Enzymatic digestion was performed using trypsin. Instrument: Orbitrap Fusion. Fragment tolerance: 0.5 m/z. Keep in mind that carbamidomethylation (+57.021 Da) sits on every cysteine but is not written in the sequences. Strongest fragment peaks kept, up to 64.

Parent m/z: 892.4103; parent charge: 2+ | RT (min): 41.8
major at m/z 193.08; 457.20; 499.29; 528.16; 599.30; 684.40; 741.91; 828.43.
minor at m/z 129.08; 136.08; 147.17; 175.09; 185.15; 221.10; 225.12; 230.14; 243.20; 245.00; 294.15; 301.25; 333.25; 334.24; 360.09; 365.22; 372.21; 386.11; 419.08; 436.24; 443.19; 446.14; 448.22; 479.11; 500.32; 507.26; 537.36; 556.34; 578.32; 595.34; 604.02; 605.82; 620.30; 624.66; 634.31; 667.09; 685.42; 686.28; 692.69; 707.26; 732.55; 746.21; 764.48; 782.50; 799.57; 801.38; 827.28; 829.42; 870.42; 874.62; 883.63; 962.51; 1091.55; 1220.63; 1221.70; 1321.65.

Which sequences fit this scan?
GYLEDDEYDGKPNLR (0.99)

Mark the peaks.
136.08 Imm-Y | 175.09 y1 | 193.08 a2 | 221.10 b2 | 499.29 y4 | 500.32 y4 iso1 | 578.32 b5 | 604.02 y10++ | 684.40 y6 | 685.42 y6 iso1 | 782.50 y13++ or y7-NH3 | 799.57 y7 | 883.63 precursor-H2O++ | 962.51 y8 | 1091.55 y9 | 1321.65 y11

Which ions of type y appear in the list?
y1, y4, y6, y7, y8, y9, y10 and y11.